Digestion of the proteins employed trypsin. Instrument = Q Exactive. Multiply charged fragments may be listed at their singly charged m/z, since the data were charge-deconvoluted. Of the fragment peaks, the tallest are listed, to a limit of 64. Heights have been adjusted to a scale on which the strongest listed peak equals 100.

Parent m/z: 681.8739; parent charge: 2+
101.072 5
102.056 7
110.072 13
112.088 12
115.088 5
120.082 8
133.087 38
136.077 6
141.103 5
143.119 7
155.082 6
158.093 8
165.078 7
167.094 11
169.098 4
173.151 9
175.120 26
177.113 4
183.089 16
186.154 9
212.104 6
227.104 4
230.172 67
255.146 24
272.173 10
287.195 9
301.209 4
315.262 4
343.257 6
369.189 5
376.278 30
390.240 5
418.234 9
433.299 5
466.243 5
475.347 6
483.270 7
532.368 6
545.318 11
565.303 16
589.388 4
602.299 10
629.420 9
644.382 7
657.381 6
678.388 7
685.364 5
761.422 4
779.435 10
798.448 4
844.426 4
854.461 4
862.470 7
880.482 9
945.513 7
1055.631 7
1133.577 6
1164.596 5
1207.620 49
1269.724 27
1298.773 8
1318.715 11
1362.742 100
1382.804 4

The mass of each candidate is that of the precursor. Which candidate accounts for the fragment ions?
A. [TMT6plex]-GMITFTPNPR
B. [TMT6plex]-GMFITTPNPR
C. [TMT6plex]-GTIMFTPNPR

Answer B: [TMT6plex]-GMFITTPNPR. Matches among the b and y ions: 8 for A, 12 for B and 6 for C.

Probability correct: 99%
Ions assigned: parent at 1362.74, tag ion at 230.17, y1 at 175.12, y2-NH3 at 255.15, b3 at 565.30, imm(R-NH3) at 112.09, y2 at 272.17, b5 at 779.44, b6 at 880.48, b1 at 287.20, b2 at 418.23, imm(F) at 120.08, y1-NH3 at 158.09, y8 at 945.51, b6-H2O at 862.47, y4 at 483.27, b4 at 678.39, y4-NH3 at 466.24, a2 at 390.24, y6 at 685.36, y3-NH3 at 369.19, y7 at 798.45, b5-H2O at 761.42